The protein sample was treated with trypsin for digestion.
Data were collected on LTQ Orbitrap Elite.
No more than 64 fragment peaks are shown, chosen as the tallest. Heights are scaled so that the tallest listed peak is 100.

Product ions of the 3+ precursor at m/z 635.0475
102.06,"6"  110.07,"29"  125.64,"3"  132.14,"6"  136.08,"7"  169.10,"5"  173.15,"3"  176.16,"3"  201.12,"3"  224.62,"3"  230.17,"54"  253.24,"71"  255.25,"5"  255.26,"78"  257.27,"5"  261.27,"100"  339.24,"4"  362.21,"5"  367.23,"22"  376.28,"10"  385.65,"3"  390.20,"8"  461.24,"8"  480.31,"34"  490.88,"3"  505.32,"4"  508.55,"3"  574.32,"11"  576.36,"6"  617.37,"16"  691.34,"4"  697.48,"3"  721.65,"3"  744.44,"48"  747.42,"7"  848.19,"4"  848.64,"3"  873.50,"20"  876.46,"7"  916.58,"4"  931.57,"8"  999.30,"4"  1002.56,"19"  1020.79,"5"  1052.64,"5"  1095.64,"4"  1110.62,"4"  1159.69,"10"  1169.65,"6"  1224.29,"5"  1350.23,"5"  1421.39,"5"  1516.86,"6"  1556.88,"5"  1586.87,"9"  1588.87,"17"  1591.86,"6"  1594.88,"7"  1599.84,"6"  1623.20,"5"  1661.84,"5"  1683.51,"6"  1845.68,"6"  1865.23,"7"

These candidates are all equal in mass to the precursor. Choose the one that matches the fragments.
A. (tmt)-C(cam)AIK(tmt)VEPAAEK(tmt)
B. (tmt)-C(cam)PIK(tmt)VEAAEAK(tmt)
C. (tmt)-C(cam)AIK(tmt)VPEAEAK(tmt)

Candidate A. The b and y ions that match come to 10 for A, 3 for B and 7 for C.

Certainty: almost certain, 99%
Assignments: 376.28 y1 | 505.32 y2 | 576.36 y3 | 744.44 y5 | 873.50 y6 | 390.20 b1 | 461.24 b2 | 574.32 b3 | 931.57 b4 | 1159.69 b6 | 362.21 a1 | 102.06 immonium E | 230.17 cleaved tag